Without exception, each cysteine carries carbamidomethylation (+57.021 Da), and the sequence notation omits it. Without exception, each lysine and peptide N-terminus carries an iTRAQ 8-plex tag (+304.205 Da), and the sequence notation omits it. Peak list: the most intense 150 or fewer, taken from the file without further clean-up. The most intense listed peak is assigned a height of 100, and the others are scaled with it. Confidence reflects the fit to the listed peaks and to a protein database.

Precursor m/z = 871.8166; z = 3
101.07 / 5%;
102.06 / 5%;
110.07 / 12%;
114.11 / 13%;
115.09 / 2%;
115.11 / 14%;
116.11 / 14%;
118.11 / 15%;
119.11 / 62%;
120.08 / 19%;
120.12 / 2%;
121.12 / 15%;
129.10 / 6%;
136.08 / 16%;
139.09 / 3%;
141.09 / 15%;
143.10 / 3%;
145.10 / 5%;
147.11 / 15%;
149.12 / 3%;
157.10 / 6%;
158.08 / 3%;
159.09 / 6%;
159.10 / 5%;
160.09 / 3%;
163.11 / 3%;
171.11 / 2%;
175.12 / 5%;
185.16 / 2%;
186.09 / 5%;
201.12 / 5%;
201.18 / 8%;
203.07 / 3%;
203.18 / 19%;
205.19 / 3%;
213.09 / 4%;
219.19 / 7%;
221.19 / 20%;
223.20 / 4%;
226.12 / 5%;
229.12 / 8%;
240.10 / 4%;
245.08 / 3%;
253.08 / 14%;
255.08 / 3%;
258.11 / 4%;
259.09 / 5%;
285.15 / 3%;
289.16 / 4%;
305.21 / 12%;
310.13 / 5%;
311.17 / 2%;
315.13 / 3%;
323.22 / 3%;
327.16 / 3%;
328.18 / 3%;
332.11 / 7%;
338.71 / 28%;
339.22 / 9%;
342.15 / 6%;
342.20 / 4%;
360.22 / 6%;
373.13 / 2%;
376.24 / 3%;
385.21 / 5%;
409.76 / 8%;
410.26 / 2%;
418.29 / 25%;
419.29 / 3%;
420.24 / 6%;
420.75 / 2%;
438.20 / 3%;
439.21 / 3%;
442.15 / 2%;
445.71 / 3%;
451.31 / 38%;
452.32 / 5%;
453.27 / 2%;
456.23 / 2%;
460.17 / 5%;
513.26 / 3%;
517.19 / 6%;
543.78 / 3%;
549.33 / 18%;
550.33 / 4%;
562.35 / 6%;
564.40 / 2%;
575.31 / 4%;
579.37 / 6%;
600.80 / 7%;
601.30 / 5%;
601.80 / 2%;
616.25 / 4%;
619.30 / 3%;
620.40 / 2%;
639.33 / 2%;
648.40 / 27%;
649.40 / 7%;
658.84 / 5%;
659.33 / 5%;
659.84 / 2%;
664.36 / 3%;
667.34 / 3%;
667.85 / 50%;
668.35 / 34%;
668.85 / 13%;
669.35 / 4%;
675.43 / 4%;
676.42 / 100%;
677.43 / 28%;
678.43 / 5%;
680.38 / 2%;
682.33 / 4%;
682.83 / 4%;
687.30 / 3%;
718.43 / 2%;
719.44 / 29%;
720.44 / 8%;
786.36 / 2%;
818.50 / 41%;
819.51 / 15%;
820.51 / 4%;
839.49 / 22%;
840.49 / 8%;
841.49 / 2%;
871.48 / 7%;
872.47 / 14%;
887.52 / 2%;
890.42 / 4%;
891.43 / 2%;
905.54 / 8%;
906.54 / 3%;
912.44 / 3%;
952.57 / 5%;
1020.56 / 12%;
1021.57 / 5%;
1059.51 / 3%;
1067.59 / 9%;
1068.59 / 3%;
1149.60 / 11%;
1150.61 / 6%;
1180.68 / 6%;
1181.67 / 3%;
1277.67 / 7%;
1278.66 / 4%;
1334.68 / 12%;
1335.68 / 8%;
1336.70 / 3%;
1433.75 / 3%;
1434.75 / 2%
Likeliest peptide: MLVADIN[Deamidated]SGQVDVSSARGGK
P(correct): 0.40
Peak assignments: Imm-Q (101.07), reporter ion (114.11), reporter ion (115.11), reporter ion (116.11), reporter ion (118.11), reporter ion (119.11), reporter ion (120.12), reporter ion (121.12), y1 (451.31), b2 (549.33), b2 M+1 (550.33), a3 (620.40), b3 (648.40), b3 M+1 (649.40), b4 (719.44), b4 M+1 (720.44), b8 (1149.60), b8 M+1 (1150.61), b10 (1334.68), b10 M+1 (1335.68), b11 (1433.75), b11 M+1 (1434.75)

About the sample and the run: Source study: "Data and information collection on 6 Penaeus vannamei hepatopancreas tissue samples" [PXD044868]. This one is from Penaeus vannamei. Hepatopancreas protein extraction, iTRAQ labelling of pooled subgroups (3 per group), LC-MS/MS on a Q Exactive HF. Conditions of this sample: material: hepatopancreas; treatment: white spot syndrome virus infection; time: 12 h post infection. Digestion of the proteins employed trypsin. Analysis was carried out on Q Exactive HF.